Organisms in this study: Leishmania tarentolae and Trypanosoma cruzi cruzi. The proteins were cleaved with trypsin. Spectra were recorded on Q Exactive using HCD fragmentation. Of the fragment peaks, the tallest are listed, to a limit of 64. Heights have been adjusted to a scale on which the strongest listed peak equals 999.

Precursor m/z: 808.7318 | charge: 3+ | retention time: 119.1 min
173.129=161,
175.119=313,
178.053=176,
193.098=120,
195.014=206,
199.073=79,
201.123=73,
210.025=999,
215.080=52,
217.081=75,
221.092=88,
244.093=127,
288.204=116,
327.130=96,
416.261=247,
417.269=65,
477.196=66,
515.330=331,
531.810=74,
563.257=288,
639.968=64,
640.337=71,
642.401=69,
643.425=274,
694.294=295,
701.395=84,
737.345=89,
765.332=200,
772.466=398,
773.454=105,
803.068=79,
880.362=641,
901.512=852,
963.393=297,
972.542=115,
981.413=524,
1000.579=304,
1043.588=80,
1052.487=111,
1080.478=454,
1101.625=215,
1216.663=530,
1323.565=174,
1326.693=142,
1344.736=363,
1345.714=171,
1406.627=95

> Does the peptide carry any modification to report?
No, none to report.

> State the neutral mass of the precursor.
Subtract 1.00728 from the m/z and multiply the result by 3: 2423.174 Da.

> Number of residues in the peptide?
21 amino acid residues.

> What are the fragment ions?
901.512: y7 | 880.362: b8 | 1216.663: y10 | 981.413: b9 | 1080.478: b10 | 772.466: y6 | 515.330: y4 | 175.119: y1 | 1000.579: y8 | 963.393: b9-H2O | 694.294: b6 | 563.257: b5 | 643.425: y5 | 416.261: y3 | 1101.625: y9 | 765.332: b7 | 1323.565: b12 | 173.129: internal TV-CO | 1326.693: y11-H2O | 244.093: internal QD | 193.098: internal GY-CO | 288.204: y2 | 1052.487: a10 | 737.345: a7 | 221.092: internal GY | 199.073: internal DT-H2O | 217.081: internal DT | 201.123: internal TV

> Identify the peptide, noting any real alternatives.
* RGYADMADTVQDTVEEKVQLR	0.99

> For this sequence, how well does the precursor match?
The expected m/z is 808.7323, making the error -0.6 ppm.

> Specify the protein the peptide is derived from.
Uncharacterized protein (LtaPh_0305800, A0A640K7D3, Leishmania tarentolae), residues 365 to 385.